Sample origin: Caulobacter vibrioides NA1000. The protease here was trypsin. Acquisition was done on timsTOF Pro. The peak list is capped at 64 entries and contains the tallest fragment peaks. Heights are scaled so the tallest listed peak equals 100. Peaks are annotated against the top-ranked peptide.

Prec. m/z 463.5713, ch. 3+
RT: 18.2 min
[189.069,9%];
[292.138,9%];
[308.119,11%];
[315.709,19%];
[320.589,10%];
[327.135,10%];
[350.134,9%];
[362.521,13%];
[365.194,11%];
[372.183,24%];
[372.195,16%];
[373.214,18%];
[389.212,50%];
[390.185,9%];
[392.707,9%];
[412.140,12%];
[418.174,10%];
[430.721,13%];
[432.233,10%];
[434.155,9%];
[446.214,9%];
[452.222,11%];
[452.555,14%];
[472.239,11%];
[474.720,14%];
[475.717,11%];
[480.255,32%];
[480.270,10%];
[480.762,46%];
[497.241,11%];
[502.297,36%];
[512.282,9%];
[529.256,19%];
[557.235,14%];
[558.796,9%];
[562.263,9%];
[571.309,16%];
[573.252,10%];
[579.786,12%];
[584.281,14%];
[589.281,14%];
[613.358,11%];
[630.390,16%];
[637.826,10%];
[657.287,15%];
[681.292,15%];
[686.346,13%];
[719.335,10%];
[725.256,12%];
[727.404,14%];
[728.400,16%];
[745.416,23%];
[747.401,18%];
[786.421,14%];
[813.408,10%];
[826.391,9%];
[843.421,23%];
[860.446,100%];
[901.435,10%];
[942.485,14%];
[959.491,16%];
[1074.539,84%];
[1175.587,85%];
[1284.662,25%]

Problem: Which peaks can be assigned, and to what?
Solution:
m/z 389.212: y3 +NQK
m/z 502.297: y4 +I
m/z 630.390: y5 +K
m/z 745.416: y6 +D
m/z 373.214: y6++
m/z 860.446: y7 +D
m/z 430.721: y7++
m/z 959.491: y8 +V
m/z 480.255: y8++
m/z 1074.539: y9 +D
m/z 1175.587: y10 +T
m/z 637.826: y11++ +V
m/z 529.256: b5
m/z 372.183: y3-NH3
m/z 613.358: y5-NH3
m/z 727.404: y6-H2O
m/z 728.400: y6-NH3
m/z 843.421: y7-NH3
m/z 942.485: y8-NH3
m/z 579.786: y10-NH3++
m/z 472.239: internal DDKI

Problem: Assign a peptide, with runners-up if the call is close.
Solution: NVTDVDDKINQK
Assignment confidence: confident

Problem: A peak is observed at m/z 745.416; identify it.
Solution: Identity of m/z 745.416: y6 - the last 6 residues (DKINQK), charge 1+.

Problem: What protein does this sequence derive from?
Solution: Cysteine--tRNA ligase (cysS, B8GZS3), residues 69 to 80.

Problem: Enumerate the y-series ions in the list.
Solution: y3, y4, y5, y6, y7, y8, y9, y10 and y11.